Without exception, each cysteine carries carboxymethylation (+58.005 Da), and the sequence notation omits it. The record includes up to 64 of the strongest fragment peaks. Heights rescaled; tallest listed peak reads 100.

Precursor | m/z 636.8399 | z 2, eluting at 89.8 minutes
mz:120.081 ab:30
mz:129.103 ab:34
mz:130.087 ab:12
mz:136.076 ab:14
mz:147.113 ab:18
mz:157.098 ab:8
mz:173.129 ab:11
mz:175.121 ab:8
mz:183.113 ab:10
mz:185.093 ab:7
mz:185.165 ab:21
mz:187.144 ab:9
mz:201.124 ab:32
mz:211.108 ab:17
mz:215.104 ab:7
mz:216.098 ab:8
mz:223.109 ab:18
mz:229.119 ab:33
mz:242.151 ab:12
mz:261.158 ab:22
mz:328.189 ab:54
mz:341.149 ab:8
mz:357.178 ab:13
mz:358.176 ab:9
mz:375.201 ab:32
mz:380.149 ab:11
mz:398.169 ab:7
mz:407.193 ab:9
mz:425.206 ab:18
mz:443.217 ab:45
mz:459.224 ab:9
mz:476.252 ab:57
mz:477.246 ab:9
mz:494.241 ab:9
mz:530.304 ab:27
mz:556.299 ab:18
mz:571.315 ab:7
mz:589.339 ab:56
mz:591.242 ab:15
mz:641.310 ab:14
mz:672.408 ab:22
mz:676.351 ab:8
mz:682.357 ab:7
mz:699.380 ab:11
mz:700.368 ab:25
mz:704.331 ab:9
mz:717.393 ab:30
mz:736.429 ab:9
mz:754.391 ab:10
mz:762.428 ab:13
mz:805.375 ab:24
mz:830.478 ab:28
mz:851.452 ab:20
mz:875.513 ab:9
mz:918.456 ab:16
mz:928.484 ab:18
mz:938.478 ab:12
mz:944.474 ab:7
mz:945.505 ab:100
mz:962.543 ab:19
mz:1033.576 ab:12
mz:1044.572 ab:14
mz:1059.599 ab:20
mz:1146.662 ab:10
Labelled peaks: 147.113 = y_1+ +K; 261.158 = y_2+ +N; 375.201 = y_3+ +N; 476.252 = y_4+ +T; 589.339 = y_5+ +L; 717.393 = y_6+ +Q; 830.478 = y_7+ +L; 945.505 = y_8+ +D; 1044.572 = y_9+ +V; 229.119 = b_2+ +(+27.99)-SL; 328.189 = b_3+ +V; 443.217 = b_4+ +D; 556.299 = b_5+ +L; 129.103 = y_1-H2O+; 130.087 = y_1-NH3+; 358.176 = y_3-NH3+; 459.224 = y_4-NH3+; 571.315 = y_5-H2O+; 699.380 = y_6-H2O+; 700.368 = y_6-NH3+; 928.484 = y_8-NH3+; 211.108 = b_2-H2O+; 425.206 = b_4-H2O+; 201.124 = a_2+; 215.104 = int. VD; 216.098 = int. TN; 242.151 = int. LQ; 357.178 = int. DLQ
Suggested sequence: (+27.99)-SLVDLQLTNNK [90%]
Calculated mass: 1271.6721 Da; Precursor mass error: -5.4 ppm; Matched intensity: 61%; Neutral mass: 1271.665 Da; Order taken from the database: S1-L2

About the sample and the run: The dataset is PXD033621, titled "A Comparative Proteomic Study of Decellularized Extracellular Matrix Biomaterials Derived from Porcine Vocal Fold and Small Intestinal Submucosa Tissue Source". Origin (species): Sus scrofa. Recorded for this sample: material: vocal fold; treatment: decellularized. Proteins were digested with trypsin. MS/MS acquired on Orbitrap Fusion.